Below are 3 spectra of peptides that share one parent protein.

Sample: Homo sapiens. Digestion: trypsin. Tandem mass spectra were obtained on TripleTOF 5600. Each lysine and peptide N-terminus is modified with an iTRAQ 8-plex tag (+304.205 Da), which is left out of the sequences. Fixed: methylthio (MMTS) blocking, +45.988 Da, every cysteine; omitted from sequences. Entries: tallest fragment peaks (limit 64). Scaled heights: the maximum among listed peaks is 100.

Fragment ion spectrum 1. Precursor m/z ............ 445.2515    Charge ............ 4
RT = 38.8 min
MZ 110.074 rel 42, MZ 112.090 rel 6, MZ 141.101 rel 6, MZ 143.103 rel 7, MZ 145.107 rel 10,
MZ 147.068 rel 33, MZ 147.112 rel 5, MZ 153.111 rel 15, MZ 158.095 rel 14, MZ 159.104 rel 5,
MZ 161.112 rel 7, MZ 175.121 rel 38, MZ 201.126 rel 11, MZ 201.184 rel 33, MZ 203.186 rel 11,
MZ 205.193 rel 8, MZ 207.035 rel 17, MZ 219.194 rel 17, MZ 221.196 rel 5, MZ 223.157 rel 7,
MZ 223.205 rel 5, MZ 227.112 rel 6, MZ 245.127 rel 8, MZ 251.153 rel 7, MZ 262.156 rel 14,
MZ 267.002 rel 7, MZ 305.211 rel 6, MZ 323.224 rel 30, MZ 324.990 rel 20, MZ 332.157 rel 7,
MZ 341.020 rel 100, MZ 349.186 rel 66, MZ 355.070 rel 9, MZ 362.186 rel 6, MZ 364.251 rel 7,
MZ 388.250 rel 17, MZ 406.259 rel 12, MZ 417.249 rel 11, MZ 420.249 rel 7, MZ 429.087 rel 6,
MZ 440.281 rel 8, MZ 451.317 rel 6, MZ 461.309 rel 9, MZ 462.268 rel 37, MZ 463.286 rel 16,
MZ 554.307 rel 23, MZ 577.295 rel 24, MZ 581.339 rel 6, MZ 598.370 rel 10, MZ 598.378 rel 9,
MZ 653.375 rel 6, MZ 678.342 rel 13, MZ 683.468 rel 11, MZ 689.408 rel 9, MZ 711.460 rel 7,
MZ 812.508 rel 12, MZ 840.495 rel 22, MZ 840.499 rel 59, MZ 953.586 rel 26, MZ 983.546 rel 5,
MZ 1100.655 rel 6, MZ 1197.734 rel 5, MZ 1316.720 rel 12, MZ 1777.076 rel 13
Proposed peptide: RHIEIFTDLSSR
ID confidence: 0.99
Alternatives: none in contention
Peaks accounted for:
110.07  imm(H)
158.10  y1-NH3
175.12  y1
245.13  y2-NH3
305.21  cleaved tag
332.16  y3-NH3
349.19  y3
461.31  b1
462.27  y4
577.30  y5
581.34  b2-NH3
598.37  b2
678.34  y6
683.47  a3
711.46  b3
812.51  a4
840.50  b4
953.59  b5
1100.66  b6
1316.72  b8

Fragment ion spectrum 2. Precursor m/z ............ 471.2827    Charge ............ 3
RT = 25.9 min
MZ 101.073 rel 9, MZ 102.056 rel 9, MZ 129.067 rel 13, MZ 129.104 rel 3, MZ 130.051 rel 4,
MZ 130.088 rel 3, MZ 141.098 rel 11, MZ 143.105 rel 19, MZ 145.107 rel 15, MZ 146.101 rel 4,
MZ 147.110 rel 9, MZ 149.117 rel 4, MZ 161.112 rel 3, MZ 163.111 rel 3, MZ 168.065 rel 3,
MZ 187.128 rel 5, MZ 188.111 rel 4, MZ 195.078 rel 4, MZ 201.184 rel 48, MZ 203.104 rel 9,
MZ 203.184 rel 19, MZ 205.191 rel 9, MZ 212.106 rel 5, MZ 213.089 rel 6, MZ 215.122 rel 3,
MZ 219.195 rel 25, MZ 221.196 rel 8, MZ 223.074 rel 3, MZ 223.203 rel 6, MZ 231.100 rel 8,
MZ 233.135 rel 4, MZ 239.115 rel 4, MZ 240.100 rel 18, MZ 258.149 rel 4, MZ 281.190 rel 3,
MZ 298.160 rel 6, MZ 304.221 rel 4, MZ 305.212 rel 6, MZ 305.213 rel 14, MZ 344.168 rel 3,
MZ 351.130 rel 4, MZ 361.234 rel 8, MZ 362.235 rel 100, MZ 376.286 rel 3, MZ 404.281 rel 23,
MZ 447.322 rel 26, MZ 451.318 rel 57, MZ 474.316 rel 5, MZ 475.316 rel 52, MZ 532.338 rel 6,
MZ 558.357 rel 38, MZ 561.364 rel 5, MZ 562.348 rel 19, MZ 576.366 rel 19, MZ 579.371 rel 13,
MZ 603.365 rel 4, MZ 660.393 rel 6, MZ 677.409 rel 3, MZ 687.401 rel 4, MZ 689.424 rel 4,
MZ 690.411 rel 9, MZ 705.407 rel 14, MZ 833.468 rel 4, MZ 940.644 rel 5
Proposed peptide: GITEQQK
ID confidence: 0.99
Alternatives: none in contention
Peaks accounted for:
102.06  imm(E)
305.21  cleaved tag
362.24  b1
447.32  a2
451.32  y1
475.32  b2
558.36  b3-H2O
561.36  y2-H2O
562.35  y2-NH3
576.37  b3
579.37  y2
677.41  a4
687.40  b4-H2O
689.42  y3-H2O
690.41  y3-NH3
705.41  b4
833.47  b5

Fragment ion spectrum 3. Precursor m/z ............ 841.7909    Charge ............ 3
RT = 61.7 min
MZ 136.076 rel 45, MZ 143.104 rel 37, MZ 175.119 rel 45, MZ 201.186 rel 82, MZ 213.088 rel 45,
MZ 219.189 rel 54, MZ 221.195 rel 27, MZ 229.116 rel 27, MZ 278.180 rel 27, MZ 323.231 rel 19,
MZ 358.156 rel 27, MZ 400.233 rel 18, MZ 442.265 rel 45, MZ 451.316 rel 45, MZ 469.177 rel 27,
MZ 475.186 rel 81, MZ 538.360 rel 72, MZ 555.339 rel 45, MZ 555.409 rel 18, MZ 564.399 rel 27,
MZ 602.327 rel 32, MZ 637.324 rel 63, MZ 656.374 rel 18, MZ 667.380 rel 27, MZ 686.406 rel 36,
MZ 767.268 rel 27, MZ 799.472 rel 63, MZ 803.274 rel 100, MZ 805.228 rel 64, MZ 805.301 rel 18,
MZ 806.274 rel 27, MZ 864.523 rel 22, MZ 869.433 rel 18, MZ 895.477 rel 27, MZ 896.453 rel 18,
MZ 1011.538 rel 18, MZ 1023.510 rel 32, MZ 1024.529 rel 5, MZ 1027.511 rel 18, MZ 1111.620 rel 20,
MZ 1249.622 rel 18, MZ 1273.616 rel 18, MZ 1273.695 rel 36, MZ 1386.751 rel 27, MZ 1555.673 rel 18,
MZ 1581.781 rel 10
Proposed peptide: HLMLPDFDLLEDIESK
ID confidence: 0.99
Alternatives: none in contention
Peaks accounted for:
278.18  b2++
358.16  LED internal
400.23  b4++
442.27  b1
451.32  y1
538.36  y2
637.32  b8++
667.38  y3
686.41  b3
799.47  b4
1011.54  b6
1024.53  y6
1386.75  b9

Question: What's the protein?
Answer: X-ray repair cross-complementing protein 5 (XRCC5, P13010).

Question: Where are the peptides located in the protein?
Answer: HLMLPDFDLLEDIESK (82-97), RHIEIFTDLSSR (130-141), GITEQQK (196-202).

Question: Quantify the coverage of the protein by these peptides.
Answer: Of the 732 residues in the protein, the peptides cover 35, or 5%.